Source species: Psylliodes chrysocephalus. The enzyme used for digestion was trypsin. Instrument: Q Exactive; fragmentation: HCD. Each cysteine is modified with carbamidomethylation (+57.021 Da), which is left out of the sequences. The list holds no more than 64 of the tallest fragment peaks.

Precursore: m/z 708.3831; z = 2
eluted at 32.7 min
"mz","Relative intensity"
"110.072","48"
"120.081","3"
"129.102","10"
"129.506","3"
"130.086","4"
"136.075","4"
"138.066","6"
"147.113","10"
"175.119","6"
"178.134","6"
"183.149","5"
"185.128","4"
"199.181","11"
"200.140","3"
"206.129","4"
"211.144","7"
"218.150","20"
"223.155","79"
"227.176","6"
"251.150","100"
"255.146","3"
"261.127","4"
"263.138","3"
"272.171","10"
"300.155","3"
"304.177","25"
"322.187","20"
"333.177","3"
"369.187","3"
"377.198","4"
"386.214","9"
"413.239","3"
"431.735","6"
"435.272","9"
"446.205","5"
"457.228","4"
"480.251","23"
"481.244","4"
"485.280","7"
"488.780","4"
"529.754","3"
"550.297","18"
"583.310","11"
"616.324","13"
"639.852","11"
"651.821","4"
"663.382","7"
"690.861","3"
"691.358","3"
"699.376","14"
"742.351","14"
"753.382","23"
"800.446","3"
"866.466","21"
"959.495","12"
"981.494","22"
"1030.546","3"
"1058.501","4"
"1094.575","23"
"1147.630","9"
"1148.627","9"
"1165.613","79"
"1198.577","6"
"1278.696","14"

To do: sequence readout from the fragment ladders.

Precursor at m/z 708.3831 and 2+, hence neutral mass 1414.752 Da.

In the y series, reading runs from the C-terminus and begins at water plus a proton (19.018):
y1 175.119: +156.101 = R
y2 272.171: +97.052 = P
y3 386.214: +114.043 = N
y4 485.280: +99.066 = V
y5 616.324: +131.044 = M
y6 753.382: +137.058 = H
y7 866.466: +113.084 = L/I
y8 981.494: +115.028 = D
y9 1094.575: +113.081 = L/I
y10 1165.613: +71.038 = A
y11 1278.696: +113.083 = L/I
What remains between the final y ion and the whole peptide (MH+)? 137.06 = H

Start at 1.007 (a proton) and follow the b series from the N-terminus:
b2 251.150: +250.143 = possibly H + L/I
b3 322.187: +71.037 = A
b4 435.272: +113.085 = L/I
b5 550.297: +115.025 = D
b6 663.382: +113.085 = L/I
b7 800.446: +137.064 = H
b9 1030.546: +230.100 = possibly E + T, or M + V
From the last b ion to the whole peptide (MH+ - H2O): 367.20 = residues not identified by this step

Match: HLALDIHMVNPR, calculated mass 1414.750 Da. The steps do not tell L from I, so the letters chosen there are not shown by the ladders.

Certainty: 0.99
Matched peaks: 110.072 imm(H), 175.119 y1, 185.128 int. LA, 223.155 a2, 251.150 b2, 255.146 y2-NH3, 272.171 y2, 300.155 int. ALD, 304.177 b3-H2O, 322.187 b3, 369.187 y3-NH3, 377.198 y6 2+, 386.214 y3, 413.239 int. LALD, 435.272 b4, 485.280 y4, 550.297 b5, 583.310 y10 2+, 616.324 y5, 639.852 y11 2+, 663.382 b6, 699.376 prec-H2O 2+, 753.382 y6, 800.446 b7, 866.466 y7, 981.494 y8, 1030.546 b9, 1094.575 y9, 1165.613 y10, 1278.696 y11
Likely co-fragmented peptide: LLDDPRFPEDAK/2 at m/z 708.36, with 147.113 y1, 218.150 y2, 227.176 b2, 333.177 y3, 457.228 b4, 959.495 y8, 1198.577 b10